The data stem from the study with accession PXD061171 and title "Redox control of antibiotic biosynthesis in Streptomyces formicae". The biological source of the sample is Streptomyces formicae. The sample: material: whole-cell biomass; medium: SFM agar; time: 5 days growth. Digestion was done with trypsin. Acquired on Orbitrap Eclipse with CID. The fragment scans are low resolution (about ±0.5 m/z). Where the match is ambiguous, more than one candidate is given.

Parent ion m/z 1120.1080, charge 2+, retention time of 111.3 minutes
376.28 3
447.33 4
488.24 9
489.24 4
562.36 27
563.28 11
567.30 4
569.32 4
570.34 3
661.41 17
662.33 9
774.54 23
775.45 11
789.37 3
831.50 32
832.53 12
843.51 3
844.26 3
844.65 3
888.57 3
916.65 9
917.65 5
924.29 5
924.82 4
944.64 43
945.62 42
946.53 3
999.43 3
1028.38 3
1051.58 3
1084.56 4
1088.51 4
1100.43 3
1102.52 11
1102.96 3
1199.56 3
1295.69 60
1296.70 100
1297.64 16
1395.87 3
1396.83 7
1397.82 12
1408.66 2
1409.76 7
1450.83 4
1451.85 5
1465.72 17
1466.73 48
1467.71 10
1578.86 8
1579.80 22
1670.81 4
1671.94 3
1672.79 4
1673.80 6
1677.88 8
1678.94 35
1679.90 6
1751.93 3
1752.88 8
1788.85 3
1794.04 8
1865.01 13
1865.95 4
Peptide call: (tmtpro)-AADVIGIPFYVWDLAER
ID confidence: 0.99
Alternative assignments: none
Modifications: a TMTpro tag on the N-terminus | Elemental formula: C100[13C]7H160N22[15N]2O28 | Monoisotopic mass: 2238.2009 Da | Cleavages seen: 12 of 16 | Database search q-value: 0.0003 | From protein: tRNA-specific 2-thiouridylase MnmA (mnmA, A0A291QGU7) | Location: 73-89 | Precursor neutral mass: 2238.201 Da
Explained peaks:
1295.69,y10
944.64,b7
831.50,b6
562.36,b3
774.54,b5
661.41,b4
1465.72,y12
1865.01,b14
832.53,b6 M+1
563.28,b3 M+1
775.45,b5 M+1
488.24,y4
662.33,b4 M+1
916.65,a7
1677.88,y14
1578.86,y13
1865.95,b14 M+1
447.33,b2
1450.83,b11
489.24,y4 M+1
1051.58,y8
376.28,b1
1751.93,b13
789.37,y6
888.57,y7
1408.66,y11